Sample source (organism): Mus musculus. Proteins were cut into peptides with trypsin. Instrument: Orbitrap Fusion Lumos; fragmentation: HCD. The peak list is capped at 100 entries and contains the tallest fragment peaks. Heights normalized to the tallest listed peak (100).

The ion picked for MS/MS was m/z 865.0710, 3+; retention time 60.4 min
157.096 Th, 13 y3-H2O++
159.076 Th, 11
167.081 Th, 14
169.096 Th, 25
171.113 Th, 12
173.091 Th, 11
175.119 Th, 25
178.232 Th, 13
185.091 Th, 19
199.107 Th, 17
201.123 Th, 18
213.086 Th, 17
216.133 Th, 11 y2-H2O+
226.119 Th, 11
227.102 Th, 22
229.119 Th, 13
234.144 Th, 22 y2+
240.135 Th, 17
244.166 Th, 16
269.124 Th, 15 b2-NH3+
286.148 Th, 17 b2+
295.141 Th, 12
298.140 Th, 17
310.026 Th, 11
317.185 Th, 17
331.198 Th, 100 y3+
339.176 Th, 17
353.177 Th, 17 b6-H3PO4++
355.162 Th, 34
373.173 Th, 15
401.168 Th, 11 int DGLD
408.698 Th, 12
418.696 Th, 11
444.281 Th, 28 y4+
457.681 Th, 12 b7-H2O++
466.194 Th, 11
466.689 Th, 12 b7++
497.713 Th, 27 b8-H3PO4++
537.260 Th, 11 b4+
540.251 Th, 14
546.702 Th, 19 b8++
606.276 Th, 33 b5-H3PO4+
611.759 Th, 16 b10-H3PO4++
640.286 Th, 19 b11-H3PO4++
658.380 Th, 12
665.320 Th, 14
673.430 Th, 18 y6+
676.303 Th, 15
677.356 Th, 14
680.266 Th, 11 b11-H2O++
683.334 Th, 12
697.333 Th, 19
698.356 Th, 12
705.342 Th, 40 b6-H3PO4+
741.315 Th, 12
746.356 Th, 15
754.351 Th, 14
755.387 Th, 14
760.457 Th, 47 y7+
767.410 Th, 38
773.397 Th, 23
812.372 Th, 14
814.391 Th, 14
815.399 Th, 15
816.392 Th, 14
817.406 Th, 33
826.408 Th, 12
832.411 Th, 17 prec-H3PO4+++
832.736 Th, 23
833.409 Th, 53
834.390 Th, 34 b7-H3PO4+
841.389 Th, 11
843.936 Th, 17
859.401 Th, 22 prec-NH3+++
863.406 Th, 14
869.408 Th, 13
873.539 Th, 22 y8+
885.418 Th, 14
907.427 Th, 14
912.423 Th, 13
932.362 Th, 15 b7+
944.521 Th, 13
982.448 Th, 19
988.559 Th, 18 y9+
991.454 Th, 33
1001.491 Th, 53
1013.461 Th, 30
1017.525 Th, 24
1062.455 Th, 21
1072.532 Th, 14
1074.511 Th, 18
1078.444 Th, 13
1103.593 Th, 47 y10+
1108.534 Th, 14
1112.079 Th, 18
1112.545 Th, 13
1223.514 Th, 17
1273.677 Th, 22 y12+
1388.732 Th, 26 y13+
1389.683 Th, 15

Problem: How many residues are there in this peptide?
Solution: It has 22 residues.

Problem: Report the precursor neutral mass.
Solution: 2592.191 Da = 3 × (m/z − 1.00728).

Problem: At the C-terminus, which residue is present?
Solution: K, that is, lysine.

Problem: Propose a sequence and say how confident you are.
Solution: ERHNS[Phospho]VEC[Carbamidomethyl]LDGLDDISTKLPSK (0.99)